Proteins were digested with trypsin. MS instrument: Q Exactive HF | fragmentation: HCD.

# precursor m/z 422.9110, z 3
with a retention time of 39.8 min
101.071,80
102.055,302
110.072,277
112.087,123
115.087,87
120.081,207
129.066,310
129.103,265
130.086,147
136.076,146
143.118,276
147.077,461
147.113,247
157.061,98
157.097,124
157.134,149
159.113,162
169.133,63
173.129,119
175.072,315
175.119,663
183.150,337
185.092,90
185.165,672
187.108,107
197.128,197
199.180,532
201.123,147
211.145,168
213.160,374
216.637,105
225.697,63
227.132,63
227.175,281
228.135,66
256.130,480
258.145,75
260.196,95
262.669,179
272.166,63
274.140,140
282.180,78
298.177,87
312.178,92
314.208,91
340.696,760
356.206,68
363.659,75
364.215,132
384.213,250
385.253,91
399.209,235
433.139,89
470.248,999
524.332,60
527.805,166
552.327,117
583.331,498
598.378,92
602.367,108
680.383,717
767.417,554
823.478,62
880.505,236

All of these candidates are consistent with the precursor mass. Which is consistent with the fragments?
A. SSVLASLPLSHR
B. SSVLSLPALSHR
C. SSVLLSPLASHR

SSVLLSPLASHR, listed as C.

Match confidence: 99%
Identified fragments: [(110.072, "H immonium"), (112.087, "R-NH3 immonium"), (147.077, "a2"), (157.061, "b2-H2O"), (157.097, "internal-SP-CO"), (159.113, "internal-SV-CO"), (173.129, "internal-LS-CO"), (175.072, "b2"), (175.119, "y1"), (183.150, "internal-PL-CO"), (185.092, "internal-SP"), (185.165, "internal-VL-CO"), (187.108, "internal-SV"), (199.180, "internal-LL-CO"), (201.123, "internal-LS"), (211.145, "internal-PL"), (213.160, "internal-VL"), (227.175, "internal-LL"), (256.130, "b3-H2O"), (274.140, "b3"), (282.180, "internal-PLA"), (298.177, "internal-LSP"), (312.178, "y2"), (314.208, "internal-LLS"), (340.696, "y6++"), (384.213, "y7++"), (399.209, "y3"), (470.248, "y4"), (583.331, "y5"), (680.383, "y6"), (767.417, "y7"), (880.505, "y8")]